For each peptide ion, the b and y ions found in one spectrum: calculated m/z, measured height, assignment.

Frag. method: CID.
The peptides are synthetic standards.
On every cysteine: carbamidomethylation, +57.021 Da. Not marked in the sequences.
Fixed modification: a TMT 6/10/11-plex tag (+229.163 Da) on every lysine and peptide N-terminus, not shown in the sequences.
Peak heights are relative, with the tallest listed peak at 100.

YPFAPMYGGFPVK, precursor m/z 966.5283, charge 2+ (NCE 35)
376.276	15	y1+
393.234	34	b1+
475.344	2	y2+
490.286	3	b2+
572.397	46	y3+
612.836	8	y9++
637.355	23	b3+
648.355	3	y10++
708.392	50	b4+
719.465	7	y4+
770.415	13	y12++
776.487	8	y5+
805.445	1	b5+
833.508	23	y6+
936.485	8	b6+
996.572	14	y7+
1099.548	10	b7+
1127.612	4	y8+
1156.570	5	b8+
1213.591	5	b9+
1224.665	100	y9+
1295.702	15	y10+
1360.660	23	b10+
1442.770	4	y11+
1539.823	76	y12+
1556.781	10	b12+

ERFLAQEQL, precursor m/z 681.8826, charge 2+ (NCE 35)
260.160	2	y2+
359.213	4	b1+
388.237	2	b4++
389.203	2	y3+
423.755	4	b5++
487.785	23	b6++
515.314	4	b2+
517.262	1	y4+
552.306	73	b7++
588.299	2	y5+
616.335	100	b8++
662.382	3	b3+
775.466	9	b4+
846.503	13	b5+
974.562	15	b6+
1004.552	6	y8+
1103.605	17	b7+
1231.663	1	b8+

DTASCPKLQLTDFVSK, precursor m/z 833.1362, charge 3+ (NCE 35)
345.197	15	b1+
376.276	13	y1+
446.245	9	b2+
463.308	33	y2+
517.282	9	b3+
562.376	20	y3+
604.314	8	b4+
609.831	28	b7++
666.373	43	b8++
709.445	90	y4+
730.403	56	b9++
764.345	20	b5+
786.945	41	b10++
819.006	18	y10++
824.472	17	y5+
837.468	5	b11++
861.397	1	b6+
867.532	24	y11++
894.982	100	b12++
925.519	37	y6+
947.547	16	y12++
968.516	21	b13++
991.063	24	y13++
1018.050	20	b14++
1026.582	9	y14++
1038.603	26	y7+
1061.566	14	b15++
1077.106	43	y15++
1166.662	14	y8+
1218.655	2	b7+
1279.746	9	y9+
1331.739	3	b8+
1734.057	1	y11+
1788.957	2	b12+

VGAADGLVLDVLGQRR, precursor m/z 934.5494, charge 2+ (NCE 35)
329.239	3	b1+
386.260	3	b2+
457.297	5	b3+
516.300	1	y4+
528.334	4	b4+
613.372	16	y11++
629.384	2	y5+
643.361	100	b5+
670.886	4	y12++
700.383	4	b6+
706.404	1	y13++
728.453	54	y6+
741.923	1	y14++
770.434	5	y15++
813.467	8	b7+
843.480	4	y7+
847.494	15	b15++
912.535	32	b8+
956.564	1	y8+
1025.619	7	b9+
1055.632	1	y9+
1140.646	63	b10+
1168.716	2	y10+
1225.738	69	y11+
1239.715	3	b11+
1340.765	2	y12+
1352.799	3	b12+
1409.820	1	b13+
1537.879	2	b14+
1539.860	1	y15+
1693.980	17	b15+

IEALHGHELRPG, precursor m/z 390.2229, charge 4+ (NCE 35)
173.092	10	y2+
286.164	2	y5++
301.491	38	y8+++
329.193	23	y3+
329.857	15	b7+++
339.186	15	y9+++
343.254	12	b1+
354.693	7	y6++
362.865	29	y10+++
372.871	72	b8+++
383.204	14	y7++
397.242	2	b5++
405.879	2	y11+++
410.566	3	b9+++
425.753	5	b6++
442.277	26	y4+
451.733	100	y8++
462.600	11	b10+++
472.297	30	b2+
494.282	39	b7++
494.951	7	b11+++
508.275	13	y9++
543.334	52	b3+
558.804	11	b8++
571.320	15	y5+
608.315	1	y11++
656.418	13	b4+
708.379	6	y6+
765.400	5	y7+
793.477	2	b5+
850.498	3	b6+

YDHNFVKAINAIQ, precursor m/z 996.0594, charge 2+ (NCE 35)
393.234	4	b1+
508.260	39	b2+
645.319	6	b3+
681.882	26	b7++
717.401	26	b8++
742.433	1	y11++
759.362	8	b4+
773.943	30	b9++
830.964	84	b10++
866.483	100	b11++
906.431	10	b5+
923.025	93	b12++
986.620	7	y7+
1005.499	7	b6+
1085.688	6	y8+
1232.756	4	y9+
1346.799	6	y10+
1362.757	5	b7+
1433.794	3	b8+
1483.858	22	y11+
1546.878	3	b9+
1598.885	3	y12+

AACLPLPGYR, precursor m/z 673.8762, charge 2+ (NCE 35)
301.207	17	b1+
338.182	1	y2+
372.244	13	b2+
492.257	33	y4+
532.275	36	b3+
605.341	4	y5+
645.359	71	b4+
702.393	60	y6+
742.412	11	b5+
815.477	18	y7+
855.496	100	b6+
952.549	1	b7+
975.508	27	y8+
1009.570	5	b8+
1046.545	42	y9+
1172.634	15	b9+

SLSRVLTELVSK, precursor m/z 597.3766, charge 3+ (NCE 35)
317.202	6	b1+
337.213	23	b4++
376.276	46	y1+
386.748	3	b5++
402.755	6	y5++
430.286	11	b2+
443.290	11	b6++
463.308	100	y2+
493.813	9	b7++
517.318	9	b3+
558.335	91	b8++
559.355	69	y8++
562.376	83	y3+
614.877	54	b9++
637.406	3	y9++
664.411	54	b10++
673.419	6	b4+
675.460	77	y4+
680.922	11	y10++
707.927	17	b11++
737.464	20	y11++
772.488	9	b5+
804.503	14	y5+
885.572	6	b6+
905.551	17	y6+
1018.635	6	y7+
1115.662	9	b8+
1117.703	9	y8+
1228.746	6	b9+
1327.815	9	b10+

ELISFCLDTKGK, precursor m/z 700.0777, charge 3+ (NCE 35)
359.213	11	b1+
376.276	3	y1+
395.781	2	y3++
433.297	10	y2+
446.305	100	y4++
472.297	14	b2+
503.818	7	y5++
560.361	4	y6++
585.381	14	b3+
640.376	9	y7++
672.413	8	b4+
713.910	7	y8++
757.426	26	y9++
790.555	3	y3+
813.968	21	y10++
819.481	6	b5+
833.468	8	b10++
861.979	6	b11++
870.510	25	y11++
891.603	5	y4+
979.512	4	b6+
1006.630	3	y5+
1092.596	2	b7+
1119.714	1	y6+
1207.623	26	b8+
1279.744	2	y7+

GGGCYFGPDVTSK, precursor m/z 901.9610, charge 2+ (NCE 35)
287.192	3	b1+
344.213	3	b2+
376.276	14	y1+
401.235	4	b3+
463.308	20	y2+
561.265	20	b4+
564.355	28	y3+
663.424	96	y4+
724.329	36	b5+
778.451	5	y5+
871.397	58	b6+
875.504	32	y6+
928.418	30	b7+
932.525	61	y7+
1025.471	2	b8+
1079.593	32	y8+
1140.498	100	b9+
1239.567	18	b10+
1242.657	13	y9+
1340.614	12	b11+
1402.687	2	y10+
1427.646	4	b12+
1459.709	3	y11+
1516.730	3	y12+

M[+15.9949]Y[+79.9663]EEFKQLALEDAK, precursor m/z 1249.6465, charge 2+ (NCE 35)
376.276	36	y1+
377.206	8	b1+
447.313	100	y2+
494.797	1	y7++
558.827	8	y8++
562.340	35	y3+
620.235	4	b2+
691.382	29	y4+
737.456	9	y9++
749.278	18	b3+
755.856	5	b7++
804.466	33	y5+
810.990	6	y10++
812.398	7	b8++
847.917	10	b9++
875.504	50	y6+
878.320	24	b4+
904.459	10	b10++
940.032	9	y12++
968.980	19	b11++
988.588	51	y7+
1025.389	16	b5+
1026.494	42	b12++
1061.547	48	y13++
1116.646	50	y8+
1382.647	24	b6+
1473.904	18	y9+
1510.705	16	b7+
1620.973	23	y10+
1623.789	27	b8+
1694.827	20	b9+
1750.015	15	y11+
1807.911	19	b10+
1879.058	4	y12+
1936.953	13	b11+